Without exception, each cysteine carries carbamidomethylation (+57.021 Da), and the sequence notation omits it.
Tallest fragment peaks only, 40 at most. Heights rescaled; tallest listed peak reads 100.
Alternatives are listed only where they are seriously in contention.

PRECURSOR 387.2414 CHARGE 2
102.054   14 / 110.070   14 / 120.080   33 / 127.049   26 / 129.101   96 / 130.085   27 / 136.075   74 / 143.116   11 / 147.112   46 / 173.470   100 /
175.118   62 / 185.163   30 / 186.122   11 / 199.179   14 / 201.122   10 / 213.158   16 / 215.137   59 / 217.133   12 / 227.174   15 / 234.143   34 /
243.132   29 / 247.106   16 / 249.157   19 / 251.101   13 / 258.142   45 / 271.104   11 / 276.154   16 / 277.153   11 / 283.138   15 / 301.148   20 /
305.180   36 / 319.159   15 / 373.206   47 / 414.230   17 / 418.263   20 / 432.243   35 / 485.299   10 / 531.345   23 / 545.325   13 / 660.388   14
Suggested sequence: LEILASK - tentative or LELIASK - tentative
Assignments (top candidate): 129.101 = y1-H2O | 215.137 = a2 | 147.112 = y1 | 305.180 = y3 | 234.143 = y2 | 243.132 = b2 | 130.085 = y1-NH3 | 531.345 = y5 | 418.263 = y4 | 102.054 = imm(E) | 660.388 = y6 | 201.122 = y4-NH3^2
Probably co-isolated: GKDIVVLGVEK, charge 3, m/z 386.24; its peaks: 186.122 = b2 | 276.154 = y2 | 301.148 = b3 | 414.230 = b4 | 432.243 = y4 | 545.325 = y5

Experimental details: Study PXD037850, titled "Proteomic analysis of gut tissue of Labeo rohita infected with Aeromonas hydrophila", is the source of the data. Sample source (organism): Labeo rohita. Proteomic comparison of intestine tissue of Labeo rohita (rohu) infected with Aeromonas hydrophila versus PBS-injected controls, sampled 48 hours after challenge. Label-free discovery proteomics on four pooled samples per group, with targeted SRM validation. Enzymatic digestion was performed using trypsin. Acquired on Orbitrap Fusion with HCD.